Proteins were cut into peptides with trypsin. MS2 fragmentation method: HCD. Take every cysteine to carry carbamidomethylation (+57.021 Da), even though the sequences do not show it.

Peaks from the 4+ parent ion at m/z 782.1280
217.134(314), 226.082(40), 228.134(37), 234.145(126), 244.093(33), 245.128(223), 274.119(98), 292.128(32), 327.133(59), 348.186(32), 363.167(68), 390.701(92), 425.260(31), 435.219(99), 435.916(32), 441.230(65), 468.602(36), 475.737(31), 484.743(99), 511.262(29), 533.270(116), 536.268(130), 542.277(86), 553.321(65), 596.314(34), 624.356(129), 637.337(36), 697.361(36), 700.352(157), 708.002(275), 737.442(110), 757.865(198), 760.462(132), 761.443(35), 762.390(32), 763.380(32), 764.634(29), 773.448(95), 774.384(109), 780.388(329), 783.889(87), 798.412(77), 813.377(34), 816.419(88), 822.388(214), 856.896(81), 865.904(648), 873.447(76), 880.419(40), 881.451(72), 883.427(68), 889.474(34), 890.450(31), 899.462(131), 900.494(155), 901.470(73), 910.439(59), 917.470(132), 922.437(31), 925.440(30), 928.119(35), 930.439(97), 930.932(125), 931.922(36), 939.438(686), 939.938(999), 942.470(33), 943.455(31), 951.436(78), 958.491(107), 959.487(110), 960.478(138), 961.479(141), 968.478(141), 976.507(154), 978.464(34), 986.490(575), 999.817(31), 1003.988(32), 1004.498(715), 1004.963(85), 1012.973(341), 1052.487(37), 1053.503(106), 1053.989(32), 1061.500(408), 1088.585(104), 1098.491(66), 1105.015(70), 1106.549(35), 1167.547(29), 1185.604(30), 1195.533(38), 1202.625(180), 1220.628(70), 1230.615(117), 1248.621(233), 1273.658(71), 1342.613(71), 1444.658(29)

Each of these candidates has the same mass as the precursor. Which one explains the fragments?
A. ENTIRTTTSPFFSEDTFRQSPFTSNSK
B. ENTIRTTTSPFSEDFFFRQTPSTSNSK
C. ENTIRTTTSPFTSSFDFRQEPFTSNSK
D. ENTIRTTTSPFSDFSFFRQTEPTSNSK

Answer: A
Matching b and y ions: 21 for A, 16 for B, 17 for C and 15 for D.

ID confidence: 99%
Peak assignments: 939.938 y16^2+ M+1 | 1004.498 b9 | 939.438 y16^2+ | 865.904 y15^2+ | 986.490 b9-18 | 1061.500 y18^2+ | 1012.973 y17^2+ | 780.388 y7 | 217.134 internal-PF-28 | 708.002 y18^3+ | 1248.621 b11 | 245.128 internal-PF | 822.388 y14^2+ | 757.865 y13^2+ | 700.352 y12^2+ | 976.507 a9 | 961.479 y25^3+ | 917.470 b8 | 899.462 b8-18 | 536.268 y5 | 234.145 y2 | 930.932 y16-17^2+ | 1230.615 b11-18 | 435.219 y4 | 930.439 y16-18^2+ | 390.701 y7^2+ | 816.419 b7 | 542.277 b10-18^2+ | 856.896 y15-18^2+ | 798.412 b7-18 | 1105.015 y19^2+ | 1220.628 a11 | 327.133 b3-18 | 226.082 b2-18 | 1052.487 y18-18^2+ | 697.361 b6-18 | 813.377 y14-18^2+ | 889.474 a8 | 596.314 b5-18 | 244.093 b2 | 348.186 y3